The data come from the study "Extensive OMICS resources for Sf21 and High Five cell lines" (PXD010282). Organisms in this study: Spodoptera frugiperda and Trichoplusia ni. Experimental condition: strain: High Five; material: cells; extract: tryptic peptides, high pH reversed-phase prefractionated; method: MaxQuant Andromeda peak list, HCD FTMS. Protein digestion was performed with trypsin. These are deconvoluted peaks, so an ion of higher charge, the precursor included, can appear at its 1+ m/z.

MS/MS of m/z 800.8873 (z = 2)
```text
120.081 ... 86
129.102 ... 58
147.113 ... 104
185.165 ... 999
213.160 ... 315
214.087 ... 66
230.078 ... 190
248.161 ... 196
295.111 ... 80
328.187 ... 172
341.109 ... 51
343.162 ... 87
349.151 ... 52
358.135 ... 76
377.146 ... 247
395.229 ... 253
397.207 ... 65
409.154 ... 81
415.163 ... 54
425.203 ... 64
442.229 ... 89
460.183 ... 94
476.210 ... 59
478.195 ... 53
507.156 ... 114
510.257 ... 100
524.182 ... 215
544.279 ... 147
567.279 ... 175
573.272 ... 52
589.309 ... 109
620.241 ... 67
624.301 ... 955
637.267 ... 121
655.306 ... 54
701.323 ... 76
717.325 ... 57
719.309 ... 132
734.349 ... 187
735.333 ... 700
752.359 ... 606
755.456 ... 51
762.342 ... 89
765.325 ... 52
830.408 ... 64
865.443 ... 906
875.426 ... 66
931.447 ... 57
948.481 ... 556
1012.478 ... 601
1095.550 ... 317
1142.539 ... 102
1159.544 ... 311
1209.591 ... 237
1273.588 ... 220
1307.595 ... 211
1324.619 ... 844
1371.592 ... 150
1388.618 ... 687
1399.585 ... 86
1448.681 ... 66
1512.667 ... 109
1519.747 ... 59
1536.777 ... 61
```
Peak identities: 120.081 immonium F, 129.102 y1-H2O+, 147.113 y1+, 185.165 a2+, 213.160 b2+, 230.078 int. DN, 248.161 y2+, 295.111 int. FM[+15.9949], 328.187 b3+, 343.162 int. IDN, 358.135 int. QGGD, 377.146 int. DNF, 395.229 y3+, 409.154 int. NFM[+15.9949], 425.203 b4-NH3+, 442.229 b4+, 510.257 y4+, 524.182 int. DNFM[+15.9949], 567.279 y5+, 624.301 y6+, 719.309 b6-NH3+, 734.349 y7-H2O+, 735.333 y7-NH3+, 752.359 y7+, 865.443 y8+, 948.481 y9-CH4SO+, 1012.478 y9+, 1095.550 y10-CH4SO+, 1159.544 y10+, 1209.591 y11-CH4SO+, 1273.588 y11+, 1324.619 y12-CH4SO+, 1371.592 y12-NH3+, 1388.618 y12+
Top hit: VIDNFM[+15.9949]IQGGDFTK (confident)
Molecular formula: C71H109N17O23S
Theoretical neutral mass: 1599.7603 Da
Cleavages seen: 12 of 13
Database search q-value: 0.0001
Observed mass: 1599.760 Da